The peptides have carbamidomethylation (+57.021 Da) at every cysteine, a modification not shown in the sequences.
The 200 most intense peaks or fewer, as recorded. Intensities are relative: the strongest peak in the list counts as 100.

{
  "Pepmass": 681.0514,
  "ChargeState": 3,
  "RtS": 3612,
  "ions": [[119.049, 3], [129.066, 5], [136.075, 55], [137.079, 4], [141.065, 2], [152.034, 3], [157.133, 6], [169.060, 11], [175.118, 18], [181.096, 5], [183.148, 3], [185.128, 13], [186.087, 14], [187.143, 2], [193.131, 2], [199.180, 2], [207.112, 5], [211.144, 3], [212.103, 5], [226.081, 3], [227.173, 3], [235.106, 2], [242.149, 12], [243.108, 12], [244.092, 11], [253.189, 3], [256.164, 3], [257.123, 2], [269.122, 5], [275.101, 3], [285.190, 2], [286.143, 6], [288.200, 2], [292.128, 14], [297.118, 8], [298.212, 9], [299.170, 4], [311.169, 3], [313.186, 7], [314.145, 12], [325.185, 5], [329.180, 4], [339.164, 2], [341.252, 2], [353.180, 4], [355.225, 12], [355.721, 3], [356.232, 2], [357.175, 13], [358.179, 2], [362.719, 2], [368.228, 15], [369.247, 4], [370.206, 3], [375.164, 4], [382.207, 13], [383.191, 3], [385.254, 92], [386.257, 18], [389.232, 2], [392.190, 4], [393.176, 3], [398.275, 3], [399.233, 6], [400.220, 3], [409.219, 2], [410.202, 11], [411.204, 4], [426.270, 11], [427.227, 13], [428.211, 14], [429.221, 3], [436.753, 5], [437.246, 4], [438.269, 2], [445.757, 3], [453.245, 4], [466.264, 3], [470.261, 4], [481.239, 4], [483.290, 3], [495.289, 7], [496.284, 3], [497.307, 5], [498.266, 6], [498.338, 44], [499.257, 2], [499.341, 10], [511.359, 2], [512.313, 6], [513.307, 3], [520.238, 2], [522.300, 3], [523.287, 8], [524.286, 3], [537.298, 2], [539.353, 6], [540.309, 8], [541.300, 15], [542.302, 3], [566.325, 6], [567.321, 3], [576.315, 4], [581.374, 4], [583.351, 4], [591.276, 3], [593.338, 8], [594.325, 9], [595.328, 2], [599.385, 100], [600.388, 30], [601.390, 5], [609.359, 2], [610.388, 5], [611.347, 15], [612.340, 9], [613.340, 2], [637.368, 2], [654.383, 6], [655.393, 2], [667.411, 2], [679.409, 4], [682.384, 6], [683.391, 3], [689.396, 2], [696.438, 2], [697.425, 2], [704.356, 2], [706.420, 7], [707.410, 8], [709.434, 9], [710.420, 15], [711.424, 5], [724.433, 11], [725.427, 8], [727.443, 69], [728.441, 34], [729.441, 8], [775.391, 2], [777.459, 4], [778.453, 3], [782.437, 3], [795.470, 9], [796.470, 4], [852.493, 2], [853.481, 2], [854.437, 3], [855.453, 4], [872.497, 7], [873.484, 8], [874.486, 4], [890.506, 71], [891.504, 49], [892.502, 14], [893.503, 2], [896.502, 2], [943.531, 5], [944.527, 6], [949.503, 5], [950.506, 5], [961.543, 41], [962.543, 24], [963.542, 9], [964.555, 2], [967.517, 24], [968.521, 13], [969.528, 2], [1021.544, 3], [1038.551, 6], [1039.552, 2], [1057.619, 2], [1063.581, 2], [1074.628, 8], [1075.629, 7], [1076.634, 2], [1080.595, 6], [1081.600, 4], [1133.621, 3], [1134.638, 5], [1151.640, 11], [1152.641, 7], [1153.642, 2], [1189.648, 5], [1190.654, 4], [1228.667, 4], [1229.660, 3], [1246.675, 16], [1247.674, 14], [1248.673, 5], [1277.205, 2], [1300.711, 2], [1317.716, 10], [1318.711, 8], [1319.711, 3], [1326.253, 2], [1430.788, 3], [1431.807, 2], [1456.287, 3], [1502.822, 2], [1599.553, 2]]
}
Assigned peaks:
y5: 599.39
y3: 385.25
y7: 890.51
y6: 727.44
imm Y: 136.08
y7 M+1: 891.50
y4: 498.34
y8: 961.54
y6 M+1: 728.44
y5 M+1: 600.39
y8 M+1: 962.54
b11: 967.52
y3 M+1: 386.26
y1: 175.12
y11: 1246.68
y3-17: 368.23
y6-17: 710.42
b7: 611.35
y11 M+1: 1247.67
y7 M+2: 892.50
b2: 186.09
internal YQ: 292.13
b11 M+1: 968.52
internal LAGD: 357.18
internal AI: 185.13
b5: 427.23
b4: 314.15
b3: 243.11
internal GAI: 242.15
b5-17: 410.20
b13: 1151.64
b8: 724.43
internal AGD: 244.09
b2-17: 169.06
y4 M+1: 499.34
y12: 1317.72
y6-18: 709.43
y8 M+2: 963.54
b7-17: 594.33
internal AIL: 298.21
b9: 795.47
b6-17: 523.29
b6: 540.31
y12 M+1: 1318.71
b4-17: 297.12
b7-18: 593.34
b8-17: 707.41
y6 M+2: 729.44
y7-17: 873.48
y9: 1074.63
b8-18: 706.42
y9 M+1: 1075.63
b13 M+1: 1152.64
y7-18: 872.50
internal ALAG: 313.19
b12: 1080.60
a5: 399.23
internal AI-28: 157.13
y8-18 M+1: 944.53
y6-17 M+1: 711.42
internal GA: 129.07
internal AY-28: 207.11
y8-18: 943.53
b11-18: 949.50
y10: 1189.65
y5 M+2: 601.39
b11-18 M+1: 950.51
y11 M+2: 1248.67
y7-18^2+: 436.75
y11-18: 1228.67
internal AILA: 369.25
b9 M+1: 796.47
y7-17 M+1: 874.49
a7: 583.35
b12 M+1: 1081.60
y5-18: 581.37
b5-17 M+1: 411.20
internal YQT-18: 375.16
imm Y M+1: 137.08
b9-18: 777.46
y7-17^2+: 437.25
y10 M+1: 1190.65
internal LP: 211.14
b6-18: 522.30
b13-18: 1133.62
internal ALA: 256.16
y12 M+2: 1319.71
y7^2+: 445.76
internal IL: 227.17
b6-17 M+1: 524.29
b3-17: 226.08
internal QGAI: 370.21
y13: 1430.79
internal LP-28: 183.15
internal YQT: 393.18
internal LAGD M+1: 358.18
internal QGA: 257.12
y3^2+: 193.13
y9 M+2: 1076.63
internal AY: 235.11
y7 M+3: 893.50
b12-17: 1063.58
y2: 288.20
internal IL-28: 199.18
a8: 696.44
b5-18: 409.22
b11 M+2: 969.53
b13 M+2: 1153.64
b7-17 M+1: 595.33
b10: 852.49
Call: GQGAILALAGDLAYQTLPLR
Probability: 99%
Modifications: none
Molecular formula: C92H153N25O27
Mass error: -2.2 ppm
Intensity explained: 79%
Backbone bonds with an ion: 18 of 19
Protein: Lck-interacting transmembrane adapter 1 (LIME1, Q9H400)
Protein's organism: Homo sapiens

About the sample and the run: The analysed material came from Homo sapiens. Peptides were produced with trypsin as the protease. The method of fragmentation was HCD.